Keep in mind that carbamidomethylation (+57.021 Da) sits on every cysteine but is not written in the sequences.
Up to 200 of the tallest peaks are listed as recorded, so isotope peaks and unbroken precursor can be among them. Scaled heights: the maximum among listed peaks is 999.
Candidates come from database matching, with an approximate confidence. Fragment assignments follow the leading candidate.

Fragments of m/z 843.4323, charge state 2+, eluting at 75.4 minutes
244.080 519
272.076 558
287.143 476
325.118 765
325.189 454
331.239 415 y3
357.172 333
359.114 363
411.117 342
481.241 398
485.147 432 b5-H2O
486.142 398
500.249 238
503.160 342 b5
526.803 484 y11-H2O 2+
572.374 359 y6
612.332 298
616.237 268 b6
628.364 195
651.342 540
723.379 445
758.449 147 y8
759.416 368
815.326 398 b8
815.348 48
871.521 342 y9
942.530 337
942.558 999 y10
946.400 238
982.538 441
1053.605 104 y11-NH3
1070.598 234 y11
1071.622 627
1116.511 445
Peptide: (pyro)-QCSSGLQAIADVAAAIK
Reliability: highly likely
Mods: cyclisation to pyroglutamate on the N-terminus
Formula: C71H120N20O25S
Calculated mass: 1684.8454 Da
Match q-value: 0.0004
Source protein: acetyl-CoA C-acyltransferase (CHLRE_17g723650v5, A8J6J6)
Species: Chlamydomonas reinhardtii
Measured neutral mass: 1684.850 Da
Order taken from the database: Q1-G5, A10-D11, V12-A14, A15-K17

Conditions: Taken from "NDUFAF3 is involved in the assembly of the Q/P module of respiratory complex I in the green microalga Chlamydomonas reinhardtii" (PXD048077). Sample species: Chlamydomonas reinhardtii. Sample conditions: material: purified mitochondria; extract: immunoprecipitation eluate. For digestion, trypsin was used. Spectrometer: Q Exactive.